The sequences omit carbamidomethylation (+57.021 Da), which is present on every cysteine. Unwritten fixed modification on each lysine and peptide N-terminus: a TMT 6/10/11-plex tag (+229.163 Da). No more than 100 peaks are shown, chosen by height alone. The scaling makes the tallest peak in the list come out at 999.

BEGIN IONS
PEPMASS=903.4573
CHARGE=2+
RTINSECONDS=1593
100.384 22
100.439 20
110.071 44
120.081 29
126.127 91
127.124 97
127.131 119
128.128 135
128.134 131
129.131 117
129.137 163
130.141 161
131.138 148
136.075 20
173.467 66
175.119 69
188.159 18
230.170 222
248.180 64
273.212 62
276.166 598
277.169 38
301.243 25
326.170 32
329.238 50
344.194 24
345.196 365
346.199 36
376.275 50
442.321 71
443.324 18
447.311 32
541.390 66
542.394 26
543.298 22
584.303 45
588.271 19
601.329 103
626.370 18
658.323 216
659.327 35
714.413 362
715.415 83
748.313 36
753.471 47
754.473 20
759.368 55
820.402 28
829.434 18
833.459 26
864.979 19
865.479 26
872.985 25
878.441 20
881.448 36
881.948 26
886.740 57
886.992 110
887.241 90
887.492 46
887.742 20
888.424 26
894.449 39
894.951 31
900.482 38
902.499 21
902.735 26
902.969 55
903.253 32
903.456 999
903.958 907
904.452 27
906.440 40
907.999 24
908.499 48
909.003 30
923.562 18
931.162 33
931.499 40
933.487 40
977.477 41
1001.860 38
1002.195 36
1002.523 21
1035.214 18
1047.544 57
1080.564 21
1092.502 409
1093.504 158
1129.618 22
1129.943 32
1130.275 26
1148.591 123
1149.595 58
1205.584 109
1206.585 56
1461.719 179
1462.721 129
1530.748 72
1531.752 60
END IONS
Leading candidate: DPTDTFADIPLDTR
Match probability: 99%
Modifications: only the fixed ones | Elemental formula: C76[13C]4H125N18[15N]O28 | Monoisotopic mass: 1804.9046 Da | Mass error: -2.5 ppm | Bond coverage: 10 of 13 | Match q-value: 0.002 | Measured neutral mass: 1804.900 Da
Annotated peaks:
ion	m/z
prec^2	903.46
prec^2 M+1	903.96
y2	276.17
b8	1092.50
b1	345.20
y6	714.41
tag ion	230.17
b4	658.32
y13	1461.72
reporter	129.14
reporter	130.14
b8 M+1	1093.50
reporter	131.14
reporter	128.13
reporter	128.13
y13 M+1	1462.72
y10	1148.59
reporter	127.13
reporter	129.13
b9	1205.58
y5	601.33
reporter	127.12
reporter	126.13
y6 M+1	715.42
b12	1530.75
y1	175.12
b12 M+1	1531.75
y10 M+1	1149.60
y9	1047.54
b9 M+1	1206.59
b5	759.37
y5-17	584.30
b7	977.48
b6	906.44
prec-18^2	894.45
y2 M+1	277.17
y8	900.48
b1 M+1	346.20
b4 M+1	659.33
int(DIP)	326.17
prec-18^2 M+1	894.95
imm F	120.08
b6-18	888.42
b3	543.30
a6	878.44
y7	829.43

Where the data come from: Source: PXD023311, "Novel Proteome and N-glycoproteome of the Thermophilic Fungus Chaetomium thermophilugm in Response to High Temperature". The sample comes from Thermochaetoides thermophila. Sample details: strain: CGMCC 3.17990; material: mycelium; medium: CCM medium; time: 3 days growth; temperature: 30, 50 and 55 °C mixed in one TMT set; fraction: 6. The protease used was trypsin. The instrument in this experiment was Q Exactive Plus; ions were fragmented by HCD.